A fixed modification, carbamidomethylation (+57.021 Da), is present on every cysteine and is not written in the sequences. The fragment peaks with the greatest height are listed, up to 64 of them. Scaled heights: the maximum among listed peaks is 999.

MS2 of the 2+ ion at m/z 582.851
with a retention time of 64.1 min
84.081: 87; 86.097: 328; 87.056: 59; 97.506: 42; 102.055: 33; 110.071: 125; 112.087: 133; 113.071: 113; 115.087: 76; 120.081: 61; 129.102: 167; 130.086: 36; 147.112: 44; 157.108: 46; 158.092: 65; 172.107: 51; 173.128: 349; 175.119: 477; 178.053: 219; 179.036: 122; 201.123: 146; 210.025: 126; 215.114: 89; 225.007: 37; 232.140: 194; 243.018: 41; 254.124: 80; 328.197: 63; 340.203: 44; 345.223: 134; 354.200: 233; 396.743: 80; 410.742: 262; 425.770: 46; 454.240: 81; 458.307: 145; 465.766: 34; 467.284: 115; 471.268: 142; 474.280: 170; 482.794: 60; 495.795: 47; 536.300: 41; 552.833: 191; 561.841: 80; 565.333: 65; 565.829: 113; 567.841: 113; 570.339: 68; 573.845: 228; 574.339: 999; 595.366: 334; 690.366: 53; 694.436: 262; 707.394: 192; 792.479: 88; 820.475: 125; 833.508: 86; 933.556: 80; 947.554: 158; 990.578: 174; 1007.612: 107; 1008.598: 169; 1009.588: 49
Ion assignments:
86.097	imm. L/I
87.056	imm. N
110.071	imm. H
112.087	imm. R-NH3
157.108	y1-H2O
158.092	y1-NH3
173.128	a2
175.119	y1
201.123	b2
215.114	y2-NH3
232.140	y2
328.197	y3-NH3
345.223	y3
354.200	b6^2
410.742	b7^2
425.770	y7^2
454.240	b4-NH3
458.307	y4
467.284	b8^2
471.268	b4
474.280	y8-NH3^2
482.794	y8^2
495.795	b9^2
570.339	b5
573.845	parent-H2O^2
574.339	parent-NH3^2
595.366	y5
690.366	b6-NH3
694.436	y6
707.394	b6
792.479	a7
820.475	b7
833.508	y7-NH3
933.556	b8
947.554	y8-NH3
990.578	b9
Best candidate: SLNRVHLLGR - 0.99
PTMs: none; Formula: C50H89N19O13; Explained intensity: 72%; Backbone bonds with an ion: 8 of 9; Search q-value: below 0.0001; Order not shown by the fragments: S1-L2

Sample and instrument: The study's record names Homo sapiens and Mus musculus. Cleaved with trypsin. Note that the instrument was Q Exactive.